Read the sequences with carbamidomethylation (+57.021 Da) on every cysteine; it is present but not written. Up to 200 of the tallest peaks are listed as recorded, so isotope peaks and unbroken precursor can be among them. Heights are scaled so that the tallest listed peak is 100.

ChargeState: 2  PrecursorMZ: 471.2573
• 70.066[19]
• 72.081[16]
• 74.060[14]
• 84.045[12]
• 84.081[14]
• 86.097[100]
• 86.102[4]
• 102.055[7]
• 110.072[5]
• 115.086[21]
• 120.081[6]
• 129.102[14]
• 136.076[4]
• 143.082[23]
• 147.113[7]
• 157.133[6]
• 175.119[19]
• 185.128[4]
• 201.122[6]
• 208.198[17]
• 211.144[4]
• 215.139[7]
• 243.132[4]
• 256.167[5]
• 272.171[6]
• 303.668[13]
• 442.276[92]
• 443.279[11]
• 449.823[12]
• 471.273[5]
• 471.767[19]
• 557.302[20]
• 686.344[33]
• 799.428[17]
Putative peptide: AALEDPAVR (99%)
Mods: none; Chemical formula: C40H68N12O14; Calculated mass: 940.4978 Da; Backbone bonds with an ion: 5 of 8; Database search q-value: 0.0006; Neutral mass: 940.500 Da
Interpreted peaks: y1 = 175.119; y4 = 442.276; y5 = 557.302; y6 = 686.344; y7 = 799.428; b2 = 143.082; b3 = 256.167; a2 = 115.086; int(AL-CO) = 157.133; int(AL) = 185.128; int(LE-CO) = 215.139; int(LE) = 243.132; P immonium = 70.066; V immonium = 72.081; E-H2O immonium = 84.045; L/I immonium = 86.097; E immonium = 102.055; y4 13C = 443.279

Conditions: Organism: Burkholderia sp. H5.7(2011). The sample: strain: SRS-46; genome: SAMN08567954; material: cells; treatment: untreated (no uranium); dose: 0 µM uranium; time: 1 day; medium: 4 M medium with 0.04% yeast extract. The digestion used trypsin. These spectra were measured on Q Exactive.